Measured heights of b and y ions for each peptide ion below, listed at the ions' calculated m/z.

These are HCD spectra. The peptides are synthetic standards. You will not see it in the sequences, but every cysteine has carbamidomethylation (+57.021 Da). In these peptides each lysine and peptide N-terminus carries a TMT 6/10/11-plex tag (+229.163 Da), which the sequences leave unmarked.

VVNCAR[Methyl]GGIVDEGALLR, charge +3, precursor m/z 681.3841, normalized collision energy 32
175.119 0.45 = y1
288.203 0.02 = y2
329.239 0.64 = b1
401.287 0.02 = y3
428.307 0.29 = b2
472.271 0.18 = b6(2+)
472.324 0.01 = y4
500.782 0.03 = b7(2+)
529.292 0.02 = b8(2+)
529.346 0.17 = y5
542.350 0.20 = b3
585.834 0.04 = b9(2+)
635.369 0.11 = y12(2+)
658.388 0.54 = y6
670.886 0.16 = y13(2+)
692.882 1.00 = b11(2+)
702.381 0.24 = b4
750.901 0.48 = y14(2+)
757.403 0.12 = b12(2+)
773.415 0.16 = y7
785.914 0.12 = b13(2+)
807.923 0.33 = y15(2+)
821.433 0.37 = b14(2+)
857.457 1.00 = y16(2+)
872.484 0.09 = y8
877.975 0.37 = b15(2+)
934.517 0.19 = b16(2+)
1042.589 0.03 = y10
1099.611 0.09 = y11

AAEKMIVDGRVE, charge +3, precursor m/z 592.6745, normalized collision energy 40
148.060 0.08 = y1
247.129 0.11 = y2
301.207 0.14 = b1
372.244 0.08 = b2
429.776 0.11 = b4(2+)
460.251 1.00 = y4
495.296 0.35 = b5(2+)
501.287 0.11 = b3
551.838 0.30 = b6(2+)
575.278 0.06 = y5
601.373 0.19 = b7(2+)
638.368 0.05 = y9(2+)
658.886 0.61 = b8(2+)
674.347 0.08 = y6
687.397 0.09 = b9(2+)
738.408 0.12 = y11(2+)
787.431 0.06 = y7
918.471 0.06 = y8

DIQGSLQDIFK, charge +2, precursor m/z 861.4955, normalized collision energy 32
345.197 0.77 = b1
376.276 0.64 = y1
458.281 0.45 = b2
523.344 0.64 = y2
586.340 0.55 = b3
636.428 0.86 = y3
643.361 0.23 = b4
730.393 0.32 = b5
751.455 0.27 = y4
843.477 0.27 = b6
879.514 0.27 = y5
971.536 0.18 = b7
992.598 0.14 = y6
1079.630 0.14 = y7
1086.563 1.00 = b8
1136.651 0.50 = y8
1199.647 0.27 = b9
1264.710 0.23 = y9
1346.715 0.14 = b10
1377.794 0.18 = y10

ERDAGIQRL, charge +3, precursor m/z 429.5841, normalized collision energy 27
258.161 0.29 = b2(2+)
315.674 1.00 = b3(2+)
379.703 0.14 = b5(2+)
416.262 0.57 = y3
436.245 0.43 = b6(2+)
500.275 0.43 = b7(2+)
586.367 0.29 = y5
657.404 0.29 = y6

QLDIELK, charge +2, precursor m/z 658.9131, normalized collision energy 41
358.229 0.66 = b1
376.276 0.45 = y1
471.313 0.21 = b2
489.360 0.40 = y2
586.340 1.00 = b3
618.402 0.28 = y3
699.424 0.19 = b4
731.486 0.40 = y4
828.466 0.45 = b5
846.513 0.19 = y5
941.551 0.15 = b6
959.597 0.21 = y6

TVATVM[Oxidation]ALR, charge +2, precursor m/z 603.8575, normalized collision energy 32
175.119 1.00 = y1
331.218 0.43 = b1
359.240 0.07 = y3
430.286 0.29 = b2
501.323 0.29 = b3
602.371 0.50 = b4
701.440 0.57 = b5
777.429 0.14 = y7
848.475 0.21 = b6
876.497 0.21 = y8
919.512 0.36 = b7
1032.596 0.21 = b8

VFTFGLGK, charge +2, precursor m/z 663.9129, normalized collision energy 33
329.239 1.00 = b1
376.276 0.15 = y1
433.297 0.46 = y2
476.307 0.44 = b2
546.381 0.14 = y3
577.355 0.35 = b3
603.403 0.54 = y4
724.423 0.23 = b4
750.471 0.38 = y5
781.445 0.17 = b5
851.519 0.33 = y6
894.529 0.14 = b6
951.550 0.04 = b7
998.587 0.59 = y7

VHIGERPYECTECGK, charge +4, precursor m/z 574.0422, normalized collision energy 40
217.152 0.01 = y2(2+)
233.652 0.12 = b2(2+)
290.194 0.02 = b3(2+)
297.168 0.07 = y3(2+)
318.705 0.03 = b4(2+)
329.239 0.39 = b1
340.205 0.02 = b7(3+)
376.276 0.35 = y1
394.559 0.03 = b8(3+)
433.297 1.00 = y2
437.573 0.10 = b9(3+)
461.277 0.10 = b6(2+)
466.298 0.62 = b2
490.917 0.01 = b10(3+)
509.803 0.01 = b7(2+)
579.382 0.06 = b3
591.335 0.13 = b8(2+)
593.328 0.82 = y3
636.403 0.02 = b4
655.856 0.55 = b9(2+)
722.370 0.29 = y4
735.872 0.09 = b10(2+)
765.446 0.06 = b5
786.396 0.04 = b11(2+)
823.418 0.04 = y5
850.917 0.04 = b12(2+)
857.890 0.03 = y12(2+)
914.432 0.02 = y13(2+)
983.449 0.01 = y6

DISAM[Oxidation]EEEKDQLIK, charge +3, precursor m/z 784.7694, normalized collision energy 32
345.197 0.89 = b1
376.276 1.00 = y1
458.281 0.41 = b2
489.360 0.49 = y2
545.313 0.30 = b3
601.897 0.65 = y6(2+)
616.350 0.29 = b4
666.419 0.51 = y7(2+)
730.502 0.89 = y4
730.940 0.42 = y8(2+)
754.389 0.20 = b9(2+)
795.461 0.23 = y9(2+)
811.903 0.67 = b10(2+)
845.529 0.27 = y5
868.979 0.08 = y10(2+)
875.932 0.18 = b11(2+)
892.428 0.09 = b6
904.497 0.08 = y11(2+)
932.474 0.27 = b12(2+)
948.013 0.21 = y12(2+)
989.016 0.23 = b13(2+)
1004.555 0.16 = y13(2+)
1021.471 0.09 = b7
1150.514 0.07 = b8